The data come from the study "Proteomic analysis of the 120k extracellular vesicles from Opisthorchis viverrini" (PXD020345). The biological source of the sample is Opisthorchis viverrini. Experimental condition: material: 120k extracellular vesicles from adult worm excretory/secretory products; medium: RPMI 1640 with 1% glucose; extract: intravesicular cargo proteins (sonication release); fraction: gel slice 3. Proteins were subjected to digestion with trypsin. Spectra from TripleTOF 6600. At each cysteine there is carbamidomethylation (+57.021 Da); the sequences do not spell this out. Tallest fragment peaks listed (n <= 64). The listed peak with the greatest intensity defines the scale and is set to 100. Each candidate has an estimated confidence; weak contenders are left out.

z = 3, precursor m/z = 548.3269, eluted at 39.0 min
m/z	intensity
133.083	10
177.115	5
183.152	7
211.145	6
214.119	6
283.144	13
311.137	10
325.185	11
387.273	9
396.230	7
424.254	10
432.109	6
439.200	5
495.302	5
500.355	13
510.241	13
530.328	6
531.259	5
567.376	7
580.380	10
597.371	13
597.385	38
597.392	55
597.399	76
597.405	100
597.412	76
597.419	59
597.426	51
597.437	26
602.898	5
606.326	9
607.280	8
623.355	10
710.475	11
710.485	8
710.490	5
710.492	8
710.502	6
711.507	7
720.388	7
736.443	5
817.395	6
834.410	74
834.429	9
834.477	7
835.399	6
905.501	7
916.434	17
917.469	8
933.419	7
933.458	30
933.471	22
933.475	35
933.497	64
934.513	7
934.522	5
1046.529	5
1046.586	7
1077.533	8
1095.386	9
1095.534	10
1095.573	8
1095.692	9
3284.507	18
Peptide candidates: {"YFQAPLNVIPILVR": 0.99}
Explained intensity: 35%
Bond coverage: 10 of 13
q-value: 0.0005
From protein: Glycosyl hydrolase, family 31 (X801_01528, A0A1S8X760)
Position in protein: 518-531
Labelled peaks: y3+ = 387.27 | y4+ = 500.36 | y5+ = 597.41 | y6+ = 710.49 | y10++ = 567.38 | y11++ = 602.90 | b2+ = 311.14 | b3+ = 439.20 | b4+ = 510.24 | b5+ = 607.28 | b6+ = 720.39 | b7+ = 834.41 | b8+ = 933.48 | b9+ = 1046.59 | y5-NH3+ = 580.38 | b7-NH3+ = 817.40 | b8-NH3+ = 916.43 | a2+ = 283.14 | a8+ = 905.50 | PLN internal = 325.19 | APLN internal = 396.23 | PLNV internal = 424.25 | y6+ M+1 = 711.51 | b7+ M+1 = 835.40